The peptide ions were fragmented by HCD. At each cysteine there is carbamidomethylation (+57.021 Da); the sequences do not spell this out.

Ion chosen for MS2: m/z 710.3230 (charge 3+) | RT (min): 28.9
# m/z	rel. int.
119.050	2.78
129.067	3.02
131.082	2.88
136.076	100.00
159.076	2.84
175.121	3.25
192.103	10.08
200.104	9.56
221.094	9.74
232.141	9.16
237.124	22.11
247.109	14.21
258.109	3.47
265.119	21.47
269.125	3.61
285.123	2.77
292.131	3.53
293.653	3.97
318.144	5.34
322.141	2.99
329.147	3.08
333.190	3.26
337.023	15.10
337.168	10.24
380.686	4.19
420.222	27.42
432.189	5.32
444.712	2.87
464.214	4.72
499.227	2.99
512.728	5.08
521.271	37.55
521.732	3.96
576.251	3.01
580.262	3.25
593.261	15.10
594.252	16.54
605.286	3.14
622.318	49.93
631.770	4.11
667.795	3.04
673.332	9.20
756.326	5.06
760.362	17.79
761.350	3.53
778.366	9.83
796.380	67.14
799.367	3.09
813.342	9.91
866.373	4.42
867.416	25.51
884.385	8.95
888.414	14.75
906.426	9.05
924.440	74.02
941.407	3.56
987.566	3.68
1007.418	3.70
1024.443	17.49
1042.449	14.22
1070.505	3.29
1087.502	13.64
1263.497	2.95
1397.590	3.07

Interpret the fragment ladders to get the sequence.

The precursor ion (m/z 710.3230, charge 3+) has a neutral mass of 2127.947 Da.

Reading the y ions from the C-terminus, with water plus a proton (19.018) as the start:
y1 175.121: +156.103 = R
y2 232.141: +57.020 = G
y3 333.190: +101.049 = T
y4 420.222: +87.032 = S
y5 521.271: +101.049 = T
y6 622.318: +101.047 = T
y8 796.380: +174.062 = tentatively S + S
y9 867.416: +71.036 = A
y10 924.440: +57.024 = G
y11 1087.502: +163.062 = Y
MH+ exceeds the last y ion by 1041.45, corresponding to residues left unassigned

Beginning at a proton (1.007), read the b ions from the N-terminus:
b2 265.119: +264.112 = possibly T + Y
b4 464.214: +199.095 = possibly A + Q
b5 593.261: +129.047 = E
b6 756.326: +163.065 = Y
b7 813.342: +57.016 = G
b8 884.385: +71.043 = A
b9 941.407: +57.022 = G
b10 1042.449: +101.042 = T

These steps get as far as [264.112 Da][199.095 Da]EYGAGTYGA[174.062 Da]TTSTGR, leaving the gaps open.

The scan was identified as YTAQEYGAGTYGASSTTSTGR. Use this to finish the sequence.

YT accounts for the 264.112 gap (calc. 264.111).
AQ accounts for the 199.095 gap (calc. 199.096).
SS accounts for the 174.062 gap (calc. 174.064).
Its calculated mass is 2127.935 Da, and the precursor gives 2127.947.

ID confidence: secure
Ion assignments:
Y immonium: 136.076
y10: 924.440
y8: 796.380
y6: 622.318
y5: 521.271
y4: 420.222
y9: 867.416
a2: 237.124
b2: 265.119
b10-H2O: 1024.443
b5: 593.261
b10: 1042.449
b2-H2O: 247.109
y11: 1087.502
b7: 813.342
y8-H2O: 778.366
int(YG): 221.094
int(AQ): 200.104
y2: 232.141
y10-H2O: 906.426
b8: 884.385
b3-H2O: 318.144
b6: 756.326
b4: 464.214
b8-H2O: 866.373
b9: 941.407
int(YGA): 292.131
int(QE): 258.109
y3: 333.190
y1: 175.121
y6-NH3: 605.286
int(AQE): 329.147
int(GA): 129.067
int(GTY): 322.141
int(GT-CO): 131.082
int(GT): 159.076